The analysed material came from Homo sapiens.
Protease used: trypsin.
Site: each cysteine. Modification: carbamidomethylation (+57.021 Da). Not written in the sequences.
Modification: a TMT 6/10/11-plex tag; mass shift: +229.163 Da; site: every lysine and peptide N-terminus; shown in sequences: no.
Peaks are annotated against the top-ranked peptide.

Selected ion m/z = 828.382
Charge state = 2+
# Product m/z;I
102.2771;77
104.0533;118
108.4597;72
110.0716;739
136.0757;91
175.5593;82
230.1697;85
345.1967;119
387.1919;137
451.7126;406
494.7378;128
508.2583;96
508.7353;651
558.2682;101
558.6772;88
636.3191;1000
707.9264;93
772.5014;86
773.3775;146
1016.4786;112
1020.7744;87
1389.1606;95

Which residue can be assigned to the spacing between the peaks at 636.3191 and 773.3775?
The separation is 137.0584, consistent with histidine (H) at residue mass 137.0589.

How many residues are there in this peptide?
The peptide has 11 residues.

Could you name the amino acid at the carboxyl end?
It is tyrosine (Y).

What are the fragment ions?
345.20: b1; 508.26: b2; 636.32: b3; 773.38: b4; 451.71: b5²⁺; 508.74: b6²⁺; 558.27: b7²⁺; 104.05: immonium M; 110.07: immonium H; 136.08: immonium Y; 230.17: tag ion

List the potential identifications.
- DYQHENVVEMY (99%)

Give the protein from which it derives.
Serine/threonine-protein kinase PAK 4 (PAK4, O96013), residues 372 to 382.

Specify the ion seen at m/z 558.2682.
Peak at m/z 558.2682, assigned b7²⁺: the first 7 residues (DYQHENV), charge 2+.

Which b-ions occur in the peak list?
b1, b2, b3, b4, b5, b6 and b7.

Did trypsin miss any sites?
No missed cleavages.